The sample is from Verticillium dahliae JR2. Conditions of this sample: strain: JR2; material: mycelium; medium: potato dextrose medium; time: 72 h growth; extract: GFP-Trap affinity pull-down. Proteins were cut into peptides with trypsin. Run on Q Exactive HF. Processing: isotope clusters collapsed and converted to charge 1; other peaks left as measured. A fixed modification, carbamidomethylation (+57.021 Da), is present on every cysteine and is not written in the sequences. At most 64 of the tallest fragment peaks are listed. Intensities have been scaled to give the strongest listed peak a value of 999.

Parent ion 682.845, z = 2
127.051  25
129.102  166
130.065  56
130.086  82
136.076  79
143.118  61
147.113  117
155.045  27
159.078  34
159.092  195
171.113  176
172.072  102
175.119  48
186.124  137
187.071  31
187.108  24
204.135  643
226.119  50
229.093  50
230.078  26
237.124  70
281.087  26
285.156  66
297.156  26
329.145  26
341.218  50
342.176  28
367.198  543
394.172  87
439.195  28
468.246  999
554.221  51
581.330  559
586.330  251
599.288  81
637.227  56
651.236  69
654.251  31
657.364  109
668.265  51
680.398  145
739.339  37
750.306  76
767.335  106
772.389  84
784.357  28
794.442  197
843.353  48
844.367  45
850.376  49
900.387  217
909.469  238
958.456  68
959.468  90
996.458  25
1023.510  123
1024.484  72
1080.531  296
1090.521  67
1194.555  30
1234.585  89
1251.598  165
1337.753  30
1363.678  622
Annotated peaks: [(468.246, "y4"), (204.135, "y2"), (581.330, "y5"), (367.198, "y3"), (1080.531, "y10"), (909.469, "y8"), (794.442, "y7"), (171.113, "b2"), (129.102, "y1-H2O"), (1251.598, "y12"), (680.398, "y6"), (186.124, "y2-H2O"), (1023.510, "y9"), (147.113, "y1"), (767.335, "b8-NH3"), (172.072, "int(GN)"), (130.086, "y1-NH3"), (136.076, "immonium Y"), (285.156, "b3"), (143.118, "a2"), (554.221, "b6-NH3"), (668.265, "b7-NH3"), (229.093, "int(GNG)"), (439.195, "b5-NH3"), (784.357, "b8"), (342.176, "b4"), (329.145, "int(DNV)"), (230.078, "int(ND)"), (187.108, "y2-NH3")]
First choice: LGNGNDNVITYGK - 99%
Modifications: none
Monoisotopic mass: 1363.6732 Da
Intensity explained: 64%
Cleavages seen: 12 of 12
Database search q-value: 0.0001
Organism: Verticillium dahliae